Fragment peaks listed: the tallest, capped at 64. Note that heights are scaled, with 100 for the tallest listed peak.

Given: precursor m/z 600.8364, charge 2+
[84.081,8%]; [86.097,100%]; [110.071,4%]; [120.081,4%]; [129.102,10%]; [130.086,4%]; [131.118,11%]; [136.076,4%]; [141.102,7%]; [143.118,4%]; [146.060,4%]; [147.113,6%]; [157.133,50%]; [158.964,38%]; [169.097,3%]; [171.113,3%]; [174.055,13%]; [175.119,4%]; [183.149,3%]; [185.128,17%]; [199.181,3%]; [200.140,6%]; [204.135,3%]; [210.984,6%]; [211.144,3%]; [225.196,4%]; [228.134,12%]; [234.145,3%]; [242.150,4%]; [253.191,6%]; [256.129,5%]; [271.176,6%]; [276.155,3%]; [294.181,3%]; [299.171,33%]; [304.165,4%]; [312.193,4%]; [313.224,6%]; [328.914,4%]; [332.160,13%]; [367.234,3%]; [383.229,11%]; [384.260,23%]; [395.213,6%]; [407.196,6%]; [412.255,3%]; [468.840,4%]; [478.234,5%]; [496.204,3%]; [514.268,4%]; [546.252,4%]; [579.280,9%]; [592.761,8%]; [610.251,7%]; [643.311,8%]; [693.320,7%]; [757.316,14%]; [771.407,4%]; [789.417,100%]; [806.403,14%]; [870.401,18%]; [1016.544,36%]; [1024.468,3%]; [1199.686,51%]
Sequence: ALGGIPLTAMEK
Reliability: 99%
Mods: none | Calculated monoisotopic mass: 1199.6584 Da | Precursor error: -0.1 ppm | Share of listed intensity explained: 62% | Protein match: Fe-S oxidoreductase (NCAV_0726, A0A2K5AQL7) | Protein positions: 543-554 | Measured neutral mass: 1199.658 Da | Order taken from the database: A1-L2, P6-L7
Peak annotations:
y7 789.417
imm. L/I 86.097
a2 157.133
y10 1016.544
b4 299.171
a5 384.260
b2 185.128
LGG internal 228.134
PLTA internal 383.229
y1-H2O 129.102
y5 579.280
imm. K-NH3 84.081
PLTAME internal 643.311
y3 407.196
y1 147.113
a4 271.176
y7++ 395.213
y4 478.234
PLT internal 312.193
b3 242.150
y1-NH3 130.086
LG-CO internal 143.118
PLTAM internal 514.268
y7-H2O 771.407
IP internal 211.144
PLT-H2O internal 294.181
IP-CO internal 183.149
y2 276.155
b5 412.255
LG internal 171.113

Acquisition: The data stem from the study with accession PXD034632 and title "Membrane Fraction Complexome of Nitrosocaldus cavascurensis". Origin (species): Candidatus Nitrosocaldus cavascurensis. Conditions of this sample: material: cell membrane fraction; medium: freshwater medium with 1 mM ammonium chloride and 1 mM pyruvate; setting: bioreactor batch culture at 68 °C, pH 7.0; extract: n-dodecyl-beta-D-maltoside solubilized membrane proteins, blue-native PAGE gel bands. Digestion of the proteins employed trypsin. MS/MS acquired on Q Exactive HF. These are deconvoluted peaks, so an ion of higher charge, the precursor included, can appear at its 1+ m/z.